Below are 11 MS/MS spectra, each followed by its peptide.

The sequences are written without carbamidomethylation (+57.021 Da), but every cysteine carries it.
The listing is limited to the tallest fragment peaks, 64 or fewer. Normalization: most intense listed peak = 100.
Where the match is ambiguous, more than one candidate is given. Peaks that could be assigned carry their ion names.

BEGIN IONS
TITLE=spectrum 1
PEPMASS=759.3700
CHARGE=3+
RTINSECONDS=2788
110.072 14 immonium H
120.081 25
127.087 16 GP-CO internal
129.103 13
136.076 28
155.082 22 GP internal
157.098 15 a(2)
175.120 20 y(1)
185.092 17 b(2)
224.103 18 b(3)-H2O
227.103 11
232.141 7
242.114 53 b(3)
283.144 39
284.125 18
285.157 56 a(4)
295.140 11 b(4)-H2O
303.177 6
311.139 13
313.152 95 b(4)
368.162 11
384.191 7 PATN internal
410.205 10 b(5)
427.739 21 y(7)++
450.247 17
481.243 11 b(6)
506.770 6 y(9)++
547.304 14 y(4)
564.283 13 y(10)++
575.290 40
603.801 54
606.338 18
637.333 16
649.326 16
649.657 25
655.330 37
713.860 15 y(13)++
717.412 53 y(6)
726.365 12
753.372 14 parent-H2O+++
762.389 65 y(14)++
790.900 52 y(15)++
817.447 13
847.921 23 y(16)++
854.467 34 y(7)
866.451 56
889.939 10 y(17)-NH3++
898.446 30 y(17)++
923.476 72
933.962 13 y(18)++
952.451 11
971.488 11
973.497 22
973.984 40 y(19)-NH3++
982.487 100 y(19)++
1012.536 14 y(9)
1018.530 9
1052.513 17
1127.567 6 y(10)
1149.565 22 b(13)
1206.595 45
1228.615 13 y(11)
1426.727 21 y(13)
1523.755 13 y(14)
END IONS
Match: PSGAPATNGPPTTDSAHGLQMLR (90%)

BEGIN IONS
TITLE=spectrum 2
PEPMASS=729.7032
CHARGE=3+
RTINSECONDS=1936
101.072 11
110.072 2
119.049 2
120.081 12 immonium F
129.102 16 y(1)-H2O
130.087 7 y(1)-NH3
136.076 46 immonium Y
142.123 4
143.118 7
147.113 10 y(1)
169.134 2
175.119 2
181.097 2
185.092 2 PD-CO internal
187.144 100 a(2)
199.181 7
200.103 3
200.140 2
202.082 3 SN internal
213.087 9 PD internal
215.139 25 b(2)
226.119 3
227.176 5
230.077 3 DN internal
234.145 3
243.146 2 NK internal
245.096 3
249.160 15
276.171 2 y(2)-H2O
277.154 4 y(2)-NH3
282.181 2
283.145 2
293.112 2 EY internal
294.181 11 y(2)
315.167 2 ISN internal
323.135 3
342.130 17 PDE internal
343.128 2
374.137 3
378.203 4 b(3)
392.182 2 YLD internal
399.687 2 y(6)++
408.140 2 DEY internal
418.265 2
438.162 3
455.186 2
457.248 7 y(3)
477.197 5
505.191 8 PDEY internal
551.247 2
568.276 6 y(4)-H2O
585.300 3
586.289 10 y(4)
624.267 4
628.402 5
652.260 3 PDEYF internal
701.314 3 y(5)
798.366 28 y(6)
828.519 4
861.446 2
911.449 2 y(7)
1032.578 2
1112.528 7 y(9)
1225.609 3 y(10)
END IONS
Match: TLYLDNNKISNIPDEYFK (99%)

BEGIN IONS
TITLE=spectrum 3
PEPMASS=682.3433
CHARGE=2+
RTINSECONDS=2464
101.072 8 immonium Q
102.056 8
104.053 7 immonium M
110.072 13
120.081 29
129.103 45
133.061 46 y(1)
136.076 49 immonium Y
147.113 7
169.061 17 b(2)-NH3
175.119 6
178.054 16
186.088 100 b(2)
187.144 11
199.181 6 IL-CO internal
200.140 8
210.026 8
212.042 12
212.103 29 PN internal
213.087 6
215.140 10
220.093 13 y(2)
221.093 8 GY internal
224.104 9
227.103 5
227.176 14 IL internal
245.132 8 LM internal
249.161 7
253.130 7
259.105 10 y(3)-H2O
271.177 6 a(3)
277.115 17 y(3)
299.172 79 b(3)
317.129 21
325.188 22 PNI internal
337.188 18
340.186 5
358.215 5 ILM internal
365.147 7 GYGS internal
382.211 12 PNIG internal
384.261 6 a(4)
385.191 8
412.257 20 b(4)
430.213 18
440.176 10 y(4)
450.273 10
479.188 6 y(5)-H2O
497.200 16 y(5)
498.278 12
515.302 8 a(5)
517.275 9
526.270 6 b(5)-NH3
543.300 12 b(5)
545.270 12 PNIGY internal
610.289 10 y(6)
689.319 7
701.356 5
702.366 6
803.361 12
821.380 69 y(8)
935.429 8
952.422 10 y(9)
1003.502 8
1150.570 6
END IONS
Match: GQILMPNIGYGSN (99%)

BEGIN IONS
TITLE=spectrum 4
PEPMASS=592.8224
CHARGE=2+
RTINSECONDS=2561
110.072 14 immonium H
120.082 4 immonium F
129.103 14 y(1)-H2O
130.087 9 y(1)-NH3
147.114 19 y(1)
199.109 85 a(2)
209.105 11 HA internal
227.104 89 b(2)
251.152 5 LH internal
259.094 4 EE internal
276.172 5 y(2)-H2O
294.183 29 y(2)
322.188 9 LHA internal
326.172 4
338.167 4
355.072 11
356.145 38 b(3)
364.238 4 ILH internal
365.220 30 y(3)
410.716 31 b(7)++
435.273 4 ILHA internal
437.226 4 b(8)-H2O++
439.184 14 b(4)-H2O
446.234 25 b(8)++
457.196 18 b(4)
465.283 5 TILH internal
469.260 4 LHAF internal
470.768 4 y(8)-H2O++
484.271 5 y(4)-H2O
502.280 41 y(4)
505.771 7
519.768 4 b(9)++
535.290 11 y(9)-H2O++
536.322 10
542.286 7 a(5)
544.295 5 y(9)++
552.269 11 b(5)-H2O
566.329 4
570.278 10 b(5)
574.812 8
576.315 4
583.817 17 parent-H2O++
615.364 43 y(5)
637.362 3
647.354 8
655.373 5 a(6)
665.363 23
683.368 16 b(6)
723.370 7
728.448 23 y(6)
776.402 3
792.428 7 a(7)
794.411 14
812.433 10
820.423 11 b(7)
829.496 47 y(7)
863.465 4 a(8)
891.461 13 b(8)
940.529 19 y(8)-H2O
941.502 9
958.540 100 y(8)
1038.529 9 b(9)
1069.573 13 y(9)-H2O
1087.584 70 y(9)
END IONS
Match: PEETILHAFK (99%)

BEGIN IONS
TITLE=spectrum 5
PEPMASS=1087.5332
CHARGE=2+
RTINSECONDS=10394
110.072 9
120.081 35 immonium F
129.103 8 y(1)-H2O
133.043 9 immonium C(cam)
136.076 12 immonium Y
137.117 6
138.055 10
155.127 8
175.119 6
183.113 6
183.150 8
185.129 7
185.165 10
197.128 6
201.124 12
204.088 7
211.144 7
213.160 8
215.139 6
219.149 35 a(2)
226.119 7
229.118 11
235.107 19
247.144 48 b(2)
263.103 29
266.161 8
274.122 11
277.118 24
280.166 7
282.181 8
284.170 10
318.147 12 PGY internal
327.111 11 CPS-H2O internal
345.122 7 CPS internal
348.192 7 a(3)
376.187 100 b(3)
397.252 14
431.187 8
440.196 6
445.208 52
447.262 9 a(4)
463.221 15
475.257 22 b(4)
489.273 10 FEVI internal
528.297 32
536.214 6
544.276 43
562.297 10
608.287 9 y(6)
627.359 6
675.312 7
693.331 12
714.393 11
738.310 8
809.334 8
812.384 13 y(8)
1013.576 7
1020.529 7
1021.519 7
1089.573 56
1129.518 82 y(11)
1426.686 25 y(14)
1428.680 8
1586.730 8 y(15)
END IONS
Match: VFEVICPSIPGYGFSEASSK (90%)

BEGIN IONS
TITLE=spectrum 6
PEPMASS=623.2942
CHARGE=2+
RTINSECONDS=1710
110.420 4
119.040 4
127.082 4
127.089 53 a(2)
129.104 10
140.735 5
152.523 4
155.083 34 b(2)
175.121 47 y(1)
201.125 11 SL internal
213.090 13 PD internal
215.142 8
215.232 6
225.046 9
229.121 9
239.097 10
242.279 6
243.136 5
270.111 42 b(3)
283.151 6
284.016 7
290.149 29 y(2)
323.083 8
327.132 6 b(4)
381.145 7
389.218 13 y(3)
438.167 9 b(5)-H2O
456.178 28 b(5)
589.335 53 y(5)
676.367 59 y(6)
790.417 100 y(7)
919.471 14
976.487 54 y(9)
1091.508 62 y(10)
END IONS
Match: GPDGENSSLVDR (99%)

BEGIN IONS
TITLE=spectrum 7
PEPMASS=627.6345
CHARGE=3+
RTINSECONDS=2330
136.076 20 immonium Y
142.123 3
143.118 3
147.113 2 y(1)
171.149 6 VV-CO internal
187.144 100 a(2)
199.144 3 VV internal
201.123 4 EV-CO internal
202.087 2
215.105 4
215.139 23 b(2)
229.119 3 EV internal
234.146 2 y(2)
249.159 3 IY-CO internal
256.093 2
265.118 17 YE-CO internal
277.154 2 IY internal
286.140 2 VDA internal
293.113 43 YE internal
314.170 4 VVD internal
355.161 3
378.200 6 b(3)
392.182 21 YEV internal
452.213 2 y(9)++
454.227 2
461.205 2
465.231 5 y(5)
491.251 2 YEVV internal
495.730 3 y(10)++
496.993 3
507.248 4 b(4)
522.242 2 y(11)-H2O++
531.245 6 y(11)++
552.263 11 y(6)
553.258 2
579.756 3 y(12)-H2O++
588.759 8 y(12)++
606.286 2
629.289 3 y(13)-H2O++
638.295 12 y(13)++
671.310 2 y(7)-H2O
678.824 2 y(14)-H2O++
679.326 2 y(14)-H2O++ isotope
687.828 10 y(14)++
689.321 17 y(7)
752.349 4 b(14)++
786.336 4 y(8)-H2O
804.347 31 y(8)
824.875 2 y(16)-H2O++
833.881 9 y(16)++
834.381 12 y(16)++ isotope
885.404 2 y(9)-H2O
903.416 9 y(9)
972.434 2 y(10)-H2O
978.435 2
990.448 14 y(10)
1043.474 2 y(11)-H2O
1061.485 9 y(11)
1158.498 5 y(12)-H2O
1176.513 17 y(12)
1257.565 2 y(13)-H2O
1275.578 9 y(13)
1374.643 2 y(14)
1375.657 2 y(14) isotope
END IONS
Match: TIYEVVDASVN(+0.98)HSSGSSK (99%)

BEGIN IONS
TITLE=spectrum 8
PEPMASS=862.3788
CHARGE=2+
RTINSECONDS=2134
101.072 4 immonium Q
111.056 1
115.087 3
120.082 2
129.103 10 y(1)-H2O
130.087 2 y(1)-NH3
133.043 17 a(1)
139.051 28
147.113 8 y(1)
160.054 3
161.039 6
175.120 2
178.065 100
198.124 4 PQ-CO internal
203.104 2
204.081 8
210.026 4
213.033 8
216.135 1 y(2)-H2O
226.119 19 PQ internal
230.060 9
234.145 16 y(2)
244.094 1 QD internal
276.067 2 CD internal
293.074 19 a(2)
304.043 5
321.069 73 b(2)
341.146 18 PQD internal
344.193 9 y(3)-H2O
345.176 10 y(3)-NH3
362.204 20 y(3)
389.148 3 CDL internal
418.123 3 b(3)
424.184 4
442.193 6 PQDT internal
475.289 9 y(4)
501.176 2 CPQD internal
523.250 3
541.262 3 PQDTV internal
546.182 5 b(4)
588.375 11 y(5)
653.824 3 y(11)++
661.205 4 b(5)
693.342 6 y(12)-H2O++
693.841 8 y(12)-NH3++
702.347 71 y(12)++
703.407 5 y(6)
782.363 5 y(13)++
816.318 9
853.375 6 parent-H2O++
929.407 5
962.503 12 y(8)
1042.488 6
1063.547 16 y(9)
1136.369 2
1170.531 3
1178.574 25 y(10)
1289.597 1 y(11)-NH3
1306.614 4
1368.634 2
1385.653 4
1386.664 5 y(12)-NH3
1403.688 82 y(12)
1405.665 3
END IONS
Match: CCPQDTVCDLIQSK (99%)

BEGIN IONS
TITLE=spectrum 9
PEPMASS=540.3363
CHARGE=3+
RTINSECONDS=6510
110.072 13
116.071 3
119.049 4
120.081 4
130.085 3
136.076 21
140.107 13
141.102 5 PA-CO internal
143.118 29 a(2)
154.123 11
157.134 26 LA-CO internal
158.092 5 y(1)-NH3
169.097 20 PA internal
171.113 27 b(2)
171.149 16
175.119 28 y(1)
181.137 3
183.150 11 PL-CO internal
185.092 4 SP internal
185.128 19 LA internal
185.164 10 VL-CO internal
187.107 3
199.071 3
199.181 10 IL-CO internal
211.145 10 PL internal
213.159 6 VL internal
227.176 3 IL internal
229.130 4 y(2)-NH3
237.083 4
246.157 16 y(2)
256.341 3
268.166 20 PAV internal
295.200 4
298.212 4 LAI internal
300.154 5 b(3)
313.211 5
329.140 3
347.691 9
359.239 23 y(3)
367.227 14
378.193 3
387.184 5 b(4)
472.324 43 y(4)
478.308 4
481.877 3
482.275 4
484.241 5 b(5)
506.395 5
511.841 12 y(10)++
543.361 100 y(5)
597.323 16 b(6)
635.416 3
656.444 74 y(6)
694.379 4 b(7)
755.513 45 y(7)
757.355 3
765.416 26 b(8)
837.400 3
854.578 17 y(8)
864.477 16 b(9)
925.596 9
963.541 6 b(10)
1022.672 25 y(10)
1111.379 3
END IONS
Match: VAESPLPAVVLAILAR (99%)

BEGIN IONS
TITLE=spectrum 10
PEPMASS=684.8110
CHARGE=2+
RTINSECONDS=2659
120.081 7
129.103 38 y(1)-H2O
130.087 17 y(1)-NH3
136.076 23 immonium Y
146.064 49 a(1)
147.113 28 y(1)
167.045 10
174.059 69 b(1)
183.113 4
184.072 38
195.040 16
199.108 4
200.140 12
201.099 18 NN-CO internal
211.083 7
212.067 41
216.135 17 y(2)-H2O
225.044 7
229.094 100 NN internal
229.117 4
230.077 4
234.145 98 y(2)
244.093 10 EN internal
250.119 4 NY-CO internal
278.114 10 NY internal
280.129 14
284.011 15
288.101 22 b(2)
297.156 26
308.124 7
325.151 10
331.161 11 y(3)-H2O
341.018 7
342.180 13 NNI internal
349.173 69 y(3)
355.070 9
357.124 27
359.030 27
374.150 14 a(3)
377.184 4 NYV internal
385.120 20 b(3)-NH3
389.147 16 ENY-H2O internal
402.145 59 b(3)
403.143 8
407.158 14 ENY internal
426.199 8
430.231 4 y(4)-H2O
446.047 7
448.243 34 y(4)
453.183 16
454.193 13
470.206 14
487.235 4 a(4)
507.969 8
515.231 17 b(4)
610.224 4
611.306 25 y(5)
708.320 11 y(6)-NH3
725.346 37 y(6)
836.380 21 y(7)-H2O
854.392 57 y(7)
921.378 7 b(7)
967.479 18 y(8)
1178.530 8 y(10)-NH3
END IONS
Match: (+42.01)-MNNIENYVDSK (99%)

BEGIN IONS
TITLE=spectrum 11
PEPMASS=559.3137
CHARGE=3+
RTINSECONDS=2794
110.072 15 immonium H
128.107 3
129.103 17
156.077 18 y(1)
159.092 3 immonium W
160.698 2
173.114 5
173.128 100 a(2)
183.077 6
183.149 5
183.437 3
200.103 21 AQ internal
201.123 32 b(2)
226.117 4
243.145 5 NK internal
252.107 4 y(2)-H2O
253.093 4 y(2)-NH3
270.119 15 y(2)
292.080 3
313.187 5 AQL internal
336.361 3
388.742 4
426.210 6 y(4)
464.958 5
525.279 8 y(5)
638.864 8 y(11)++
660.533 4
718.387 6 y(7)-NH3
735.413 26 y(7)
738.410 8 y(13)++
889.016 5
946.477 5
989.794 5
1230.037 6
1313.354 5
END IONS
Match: TVAQLWNKPLVGVNH (99%)

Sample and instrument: The sample derives from Homo sapiens. Ions fragmented via HCD.